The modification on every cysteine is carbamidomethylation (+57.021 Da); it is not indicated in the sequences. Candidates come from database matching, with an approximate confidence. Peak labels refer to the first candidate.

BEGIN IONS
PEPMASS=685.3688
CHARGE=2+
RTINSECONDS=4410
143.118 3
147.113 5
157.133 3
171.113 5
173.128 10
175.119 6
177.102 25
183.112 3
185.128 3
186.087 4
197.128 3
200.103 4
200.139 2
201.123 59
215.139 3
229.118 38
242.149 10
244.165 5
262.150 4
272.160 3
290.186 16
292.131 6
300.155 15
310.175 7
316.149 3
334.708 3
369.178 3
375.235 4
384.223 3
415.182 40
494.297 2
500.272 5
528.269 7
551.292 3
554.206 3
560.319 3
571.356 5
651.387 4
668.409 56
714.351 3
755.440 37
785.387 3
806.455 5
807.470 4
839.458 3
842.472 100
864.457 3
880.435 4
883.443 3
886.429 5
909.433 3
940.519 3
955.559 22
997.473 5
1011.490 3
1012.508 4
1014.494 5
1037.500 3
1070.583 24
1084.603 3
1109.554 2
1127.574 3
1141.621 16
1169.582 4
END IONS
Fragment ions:
ion	m/z
internal IA-CO	157.133
y1	175.119
internal IA	185.128
internal PV	197.128
a2	201.123
b2	229.118
y2	262.150
a3	272.160
b3	300.155
internal DIS	316.149
y6++	334.708
internal SSPP	369.178
y3	375.235
b4	415.182
internal PPVLS	494.297
a5	500.272
b5	528.269
y5	571.356
y6-NH3	651.387
y6	668.409
y7	755.440
y8	842.472
y9	955.559
y10	1070.583
y11	1141.621
Match: DIADISSPPVLSR
Estimated confidence: confident
Chemical formula: C59H100N16O21
Precursor mass error: -1.3 ppm
Protein: Integrator complex subunit 14 (INTS14, Q96SY0)

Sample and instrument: Sample source (organism): Homo sapiens. Conditions of this sample: strain: NB4; material: cells; medium: RPMI-1640; method: label-free nanoLC-MS/MS, Q Exactive, Top10 HCD. Fragmented using HCD.